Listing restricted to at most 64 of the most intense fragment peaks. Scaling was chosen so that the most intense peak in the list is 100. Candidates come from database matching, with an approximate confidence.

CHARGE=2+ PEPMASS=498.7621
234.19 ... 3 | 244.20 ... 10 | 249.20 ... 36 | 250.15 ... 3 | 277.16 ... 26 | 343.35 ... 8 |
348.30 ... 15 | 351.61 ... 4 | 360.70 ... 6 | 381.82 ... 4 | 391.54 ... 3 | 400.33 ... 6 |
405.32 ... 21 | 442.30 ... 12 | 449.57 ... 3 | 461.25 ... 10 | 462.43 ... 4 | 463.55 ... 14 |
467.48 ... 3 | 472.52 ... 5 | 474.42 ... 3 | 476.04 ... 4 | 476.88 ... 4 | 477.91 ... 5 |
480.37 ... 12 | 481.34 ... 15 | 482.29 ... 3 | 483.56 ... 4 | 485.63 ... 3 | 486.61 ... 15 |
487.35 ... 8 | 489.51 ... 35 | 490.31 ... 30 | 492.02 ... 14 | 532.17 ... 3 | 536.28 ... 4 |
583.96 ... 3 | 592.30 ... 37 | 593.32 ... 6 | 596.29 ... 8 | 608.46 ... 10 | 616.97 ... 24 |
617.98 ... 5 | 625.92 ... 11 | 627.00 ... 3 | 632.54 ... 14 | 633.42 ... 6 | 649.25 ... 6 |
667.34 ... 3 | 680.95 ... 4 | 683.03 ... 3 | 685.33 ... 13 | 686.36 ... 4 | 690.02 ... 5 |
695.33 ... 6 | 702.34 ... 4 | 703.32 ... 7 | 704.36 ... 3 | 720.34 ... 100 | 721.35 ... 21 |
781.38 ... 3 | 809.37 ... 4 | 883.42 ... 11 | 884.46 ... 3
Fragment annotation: 234.19 = y2 +SK, 348.30 = y3 +N, 461.25 = y4 +L, 592.30 = y5 +M, 720.34 = y6 +Q, 360.70 = y6++, 883.42 = y7 +Y, 442.30 = y7++, 277.16 = b2 +IY, 405.32 = b3 +Q, 536.28 = b4 +M, 649.25 = b5 +L, 702.34 = y6-H2O, 703.32 = y6-NH3, 249.20 = a2, 489.51 = p-H2O++, 593.32 = y5 iso1, 704.36 = y6-NH3 iso1, 721.35 = y6 iso1, 884.46 = y7 iso1
Matches:
1) IYQMLNSK	confident, 99%
Mods: none; Formula: C44H73N11O13S; Error: -1.4 ppm; Matched intensity: 54%; Bonds covered: 6 of 7

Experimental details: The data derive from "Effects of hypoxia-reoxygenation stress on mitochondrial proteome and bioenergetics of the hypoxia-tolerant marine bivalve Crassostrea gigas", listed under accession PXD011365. Sample from Magallana gigas. Digestion enzyme: trypsin. Fragment tolerance: 0.5 m/z.